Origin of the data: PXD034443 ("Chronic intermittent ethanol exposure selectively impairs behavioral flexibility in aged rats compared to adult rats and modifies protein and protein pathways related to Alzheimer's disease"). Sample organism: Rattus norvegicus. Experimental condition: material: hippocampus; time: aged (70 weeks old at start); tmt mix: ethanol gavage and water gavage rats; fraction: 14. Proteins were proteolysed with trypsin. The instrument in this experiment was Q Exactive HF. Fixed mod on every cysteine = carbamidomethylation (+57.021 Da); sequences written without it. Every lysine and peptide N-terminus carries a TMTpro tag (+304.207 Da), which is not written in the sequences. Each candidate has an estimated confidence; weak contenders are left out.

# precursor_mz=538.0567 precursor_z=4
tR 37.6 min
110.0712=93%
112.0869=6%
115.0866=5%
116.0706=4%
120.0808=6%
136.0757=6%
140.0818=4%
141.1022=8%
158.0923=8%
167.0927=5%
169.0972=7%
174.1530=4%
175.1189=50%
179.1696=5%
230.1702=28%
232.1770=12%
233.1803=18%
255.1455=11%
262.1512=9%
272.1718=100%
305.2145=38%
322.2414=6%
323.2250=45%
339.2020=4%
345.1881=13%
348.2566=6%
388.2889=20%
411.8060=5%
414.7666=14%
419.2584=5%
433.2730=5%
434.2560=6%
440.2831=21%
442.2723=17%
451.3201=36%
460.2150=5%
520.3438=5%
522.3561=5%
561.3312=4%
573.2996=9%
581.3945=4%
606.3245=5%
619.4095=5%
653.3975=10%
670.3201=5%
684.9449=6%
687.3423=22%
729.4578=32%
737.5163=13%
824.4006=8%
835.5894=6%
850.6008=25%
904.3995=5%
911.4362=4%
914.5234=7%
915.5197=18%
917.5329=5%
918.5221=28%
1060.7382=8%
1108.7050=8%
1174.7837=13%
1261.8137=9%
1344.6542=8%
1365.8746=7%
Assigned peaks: imm H 110.0712, imm R-NH3 112.0869, y1-NH3 158.0923, y1 175.1189, y2 262.1512, intact tag 305.2145, y3-CH4SO 345.1881, y4-CH4SO 460.2150, b4-NH3^2+ 522.3561, y5-CH4SO 573.2996, y6-CH4SO 687.3423, b1 737.5163, y7-CH4SO 824.4006, b2 850.6008, y8-CH4SO 911.4362, b4 1060.7382, b5 1174.7837, b6 1261.8137
Proposed peptide: KIPLNSHNLDM(+15.99)SR, probability 99%
Mods: oxidation on M11 | Explained intensity: 37% | Backbone bonds with an ion: 7 of 12 | Source protein: Ermin (Ermn, Q5RJL0) | Species: Rattus norvegicus | Measured neutral mass: 2148.198 Da | Order not shown by the fragments: P3-L4, H7-M11